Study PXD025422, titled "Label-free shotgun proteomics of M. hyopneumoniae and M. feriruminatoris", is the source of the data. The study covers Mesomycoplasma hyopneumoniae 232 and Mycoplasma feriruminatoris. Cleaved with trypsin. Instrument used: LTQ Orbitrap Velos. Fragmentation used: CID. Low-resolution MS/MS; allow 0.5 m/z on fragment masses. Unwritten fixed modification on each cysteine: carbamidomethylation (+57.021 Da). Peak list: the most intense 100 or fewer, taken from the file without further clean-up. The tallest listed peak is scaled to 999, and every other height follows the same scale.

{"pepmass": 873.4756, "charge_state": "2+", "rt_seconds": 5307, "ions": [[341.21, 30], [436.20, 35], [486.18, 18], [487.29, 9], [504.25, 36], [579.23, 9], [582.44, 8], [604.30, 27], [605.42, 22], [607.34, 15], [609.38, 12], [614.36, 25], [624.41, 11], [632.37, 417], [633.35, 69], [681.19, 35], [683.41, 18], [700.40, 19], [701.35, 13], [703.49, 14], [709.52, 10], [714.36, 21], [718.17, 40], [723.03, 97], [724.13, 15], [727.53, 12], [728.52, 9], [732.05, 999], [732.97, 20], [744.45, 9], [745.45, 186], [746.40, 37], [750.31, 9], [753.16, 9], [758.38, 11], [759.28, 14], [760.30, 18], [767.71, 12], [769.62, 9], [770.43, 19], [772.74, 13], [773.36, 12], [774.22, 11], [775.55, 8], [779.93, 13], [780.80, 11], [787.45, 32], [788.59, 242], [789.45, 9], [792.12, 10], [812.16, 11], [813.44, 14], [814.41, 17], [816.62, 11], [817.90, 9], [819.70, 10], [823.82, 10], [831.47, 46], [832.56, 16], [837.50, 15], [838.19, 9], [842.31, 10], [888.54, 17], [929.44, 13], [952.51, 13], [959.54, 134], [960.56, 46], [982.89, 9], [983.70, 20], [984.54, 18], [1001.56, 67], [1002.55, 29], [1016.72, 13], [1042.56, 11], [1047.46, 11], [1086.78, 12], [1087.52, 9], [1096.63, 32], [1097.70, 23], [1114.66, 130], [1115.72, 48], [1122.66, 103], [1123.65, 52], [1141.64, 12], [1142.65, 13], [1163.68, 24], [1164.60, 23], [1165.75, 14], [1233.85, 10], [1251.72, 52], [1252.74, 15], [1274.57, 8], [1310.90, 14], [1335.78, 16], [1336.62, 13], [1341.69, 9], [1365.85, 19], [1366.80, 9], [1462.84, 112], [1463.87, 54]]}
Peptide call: GLLPNEYTLLPVSSDK (prob. 90%)
Modified residues: none
Chemical formula: C79H128N18O26
Calculated mass: 1744.9247 Da
Share of listed intensity explained: 73%
Backbone bonds with an ion: 8 of 15
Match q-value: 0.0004
Protein match: P110 membrane protein (p110, Q600G1)
Species: Mesomycoplasma hyopneumoniae
Precursor neutral mass: 1744.937 Da
Cleavage: one end was not made by the enzyme
Peak identities:
| m/z | ion |
|---|---|
| 436.20 | y4 |
| 632.37 | y6 |
| 745.45 | y7 |
| 959.54 | y9 |
| 1122.66 | y10 |
| 1251.72 | y11 |
| 1462.84 | y13 |
| 732.05 | y13++ |
| 788.59 | y14++ |
| 787.45 | b7 |
| 1001.56 | b9 |
| 1114.66 | b10 |
| 614.36 | y6-H2O |
| 723.03 | y13-H2O++ |
| 983.70 | b9-H2O |
| 1096.63 | b10-H2O |
| 633.35 | y6 iso1 |
| 746.40 | y7 iso1 |
| 960.56 | y9 iso1 |
| 1002.55 | b9 iso1 |
| 1115.72 | b10 iso1 |
| 1123.65 | y10 iso1 |
| 1252.74 | y11 iso1 |
| 1463.87 | y13 iso1 |